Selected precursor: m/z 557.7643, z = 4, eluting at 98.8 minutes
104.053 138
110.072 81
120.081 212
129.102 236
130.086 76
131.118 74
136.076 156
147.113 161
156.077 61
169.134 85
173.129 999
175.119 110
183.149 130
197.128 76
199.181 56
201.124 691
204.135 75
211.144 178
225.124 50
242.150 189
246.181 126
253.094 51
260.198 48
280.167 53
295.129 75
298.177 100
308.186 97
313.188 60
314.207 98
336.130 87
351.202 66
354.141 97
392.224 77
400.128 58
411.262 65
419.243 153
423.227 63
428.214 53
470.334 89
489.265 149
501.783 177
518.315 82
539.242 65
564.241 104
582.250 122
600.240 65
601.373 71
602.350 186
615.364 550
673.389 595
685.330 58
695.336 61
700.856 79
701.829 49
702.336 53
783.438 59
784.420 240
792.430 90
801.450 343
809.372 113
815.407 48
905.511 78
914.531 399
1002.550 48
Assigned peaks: {"147.113": "y_1 +K", "204.135": "y_2 +G", "351.202": "y_3 +F", "685.330": "y_6 +GYN", "700.856": "y_12^2", "201.124": "b_2 +SI", "600.240": "b_5 +M(ox)HD", "129.102": "y_1-H2O", "130.086": "y_1-NH3", "173.129": "a_2", "400.128": "internal M(ox)HD", "104.053": "M immonium", "110.072": "H immonium", "120.081": "F immonium", "136.076": "Y immonium"}
Peptide call: SIM(ox)HDPMAMRPFLGYNFGK (60%) / SIMHDPM(ox)AMRPFLGYNFGK (25%)
Same sequence; the site is what is uncertain.
From protein: phosphoenolpyruvate carboxykinase (GTP) (DPMN_174514, A0A9D4E6I1)
Position in protein: 495-513

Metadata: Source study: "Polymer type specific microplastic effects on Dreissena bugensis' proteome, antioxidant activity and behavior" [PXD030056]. Species: Dreissena rostriformis bugensis. Conditions of this sample: material: digestive gland. Digestion enzyme: trypsin. Data acquired on Q Exactive HF-X.